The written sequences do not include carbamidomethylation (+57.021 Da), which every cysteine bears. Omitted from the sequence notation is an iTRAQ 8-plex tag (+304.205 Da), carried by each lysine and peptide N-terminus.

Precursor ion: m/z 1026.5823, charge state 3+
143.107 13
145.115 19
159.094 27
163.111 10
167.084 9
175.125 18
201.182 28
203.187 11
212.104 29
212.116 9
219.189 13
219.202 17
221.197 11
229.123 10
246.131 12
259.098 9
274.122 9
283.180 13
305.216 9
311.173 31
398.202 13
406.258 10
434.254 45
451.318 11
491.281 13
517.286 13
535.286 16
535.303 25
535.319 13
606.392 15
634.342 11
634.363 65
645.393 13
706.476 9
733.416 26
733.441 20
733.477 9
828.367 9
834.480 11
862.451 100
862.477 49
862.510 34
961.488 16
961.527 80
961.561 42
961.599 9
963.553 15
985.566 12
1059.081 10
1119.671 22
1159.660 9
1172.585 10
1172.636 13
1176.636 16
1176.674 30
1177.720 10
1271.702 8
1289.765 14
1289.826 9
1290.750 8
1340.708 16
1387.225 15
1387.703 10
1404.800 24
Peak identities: 159.094 [imm W]; 398.202 [int PNVS]; 406.258 [a1]; 434.254 [b1]; 517.286 [b2-H2O]; 535.303 [b2]; 634.363 [b3]; 645.393 [y9(2+)]; 706.476 [y3]; 733.441 [b4]; 834.480 [a5]; 862.477 [b5]; 961.561 [b6]; 1059.081 [y16(2+)]; 1119.671 [y7]; 1159.660 [y8-NH3]; 1172.636 [b8]; 1176.674 [y8]; 1271.702 [b9]; 1289.765 [y9]; 1340.708 [b10-H2O]; 1404.800 [y10]
First choice: ETVVEVPNVSWEDIGGLENVKR
Confidence in the match: 0.99
Chemical formula: C122[13C]14H221N35[15N]2O43 | Calculated mass: 3076.6654 Da | Precursor error: +19.4 ppm | Intensity explained: 40% | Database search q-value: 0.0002 | Neutral mass: 3076.725 Da | Residues whose order the peaks leave open: P7-N8, S10-E12, G16-N19, V20-R22

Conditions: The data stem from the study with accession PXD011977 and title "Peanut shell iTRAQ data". The material is from Arachis hypogaea. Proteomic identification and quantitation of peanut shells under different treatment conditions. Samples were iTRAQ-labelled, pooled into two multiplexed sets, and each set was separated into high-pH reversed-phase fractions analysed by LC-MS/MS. Conditions of this sample: run type: fraction series; material: shell; extract: high-pH reversed-phase peptide fraction; itraq channels: mixed treatment conditions. Digested with trypsin. Instrument of acquisition: TripleTOF 5600.